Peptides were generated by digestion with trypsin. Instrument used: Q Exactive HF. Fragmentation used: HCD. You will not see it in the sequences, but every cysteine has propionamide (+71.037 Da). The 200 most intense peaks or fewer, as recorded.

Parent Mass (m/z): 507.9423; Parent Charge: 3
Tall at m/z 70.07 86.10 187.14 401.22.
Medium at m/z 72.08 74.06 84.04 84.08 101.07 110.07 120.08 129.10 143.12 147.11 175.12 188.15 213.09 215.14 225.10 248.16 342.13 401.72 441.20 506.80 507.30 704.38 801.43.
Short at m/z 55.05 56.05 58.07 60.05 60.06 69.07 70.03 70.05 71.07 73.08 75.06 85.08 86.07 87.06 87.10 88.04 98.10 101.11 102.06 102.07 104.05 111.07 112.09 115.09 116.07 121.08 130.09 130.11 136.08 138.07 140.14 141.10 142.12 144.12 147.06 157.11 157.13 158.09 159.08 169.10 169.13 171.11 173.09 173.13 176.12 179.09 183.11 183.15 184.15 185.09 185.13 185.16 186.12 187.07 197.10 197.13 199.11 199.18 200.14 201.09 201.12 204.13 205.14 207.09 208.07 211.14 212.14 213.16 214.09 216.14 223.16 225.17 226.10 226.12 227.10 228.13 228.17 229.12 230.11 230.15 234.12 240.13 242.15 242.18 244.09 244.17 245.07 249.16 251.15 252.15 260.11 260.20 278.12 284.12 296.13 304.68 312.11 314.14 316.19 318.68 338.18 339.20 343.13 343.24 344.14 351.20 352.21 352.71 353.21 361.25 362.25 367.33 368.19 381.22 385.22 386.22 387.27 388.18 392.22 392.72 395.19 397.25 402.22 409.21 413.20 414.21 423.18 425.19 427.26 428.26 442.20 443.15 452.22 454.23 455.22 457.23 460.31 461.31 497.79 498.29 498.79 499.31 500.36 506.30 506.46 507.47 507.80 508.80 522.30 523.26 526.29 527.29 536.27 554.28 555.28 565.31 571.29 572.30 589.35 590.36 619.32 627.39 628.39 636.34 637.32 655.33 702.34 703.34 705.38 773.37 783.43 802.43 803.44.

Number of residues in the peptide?
13 residues long.

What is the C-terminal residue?
K, that is, lysine.

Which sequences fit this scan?
1. LASHLNLAMCHLK [almost certain, 99%]

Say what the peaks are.
147.11 y1+
74.06 y1++
260.20 y2+
397.25 y3+
702.34 y5+
773.37 y6+
185.13 b2+
409.21 b4+
522.30 b5+
636.34 b6+
318.68 b6++
129.10 y1-H2O+
130.09 y1-NH3+
242.18 y2-H2O+
554.28 y4-NH3+
619.32 b6-NH3+
157.13 a2+
244.17 a3+
381.22 a4+
278.12 int(ASH-H2O)
296.13 int(ASH)
338.18 int(SHL)
443.15 int(MCH)
60.05 immonium S
84.08 immonium K-NH3
86.10 immonium L/I
87.06 immonium N
101.11 immonium K
104.05 immonium M
110.07 immonium H
85.08 immonium K-NH3 iso1
87.10 immonium L/I iso1
111.07 immonium H iso1
130.11 y1-H2O+ iso1
555.28 y4-NH3+ iso1
703.34 y5+ iso1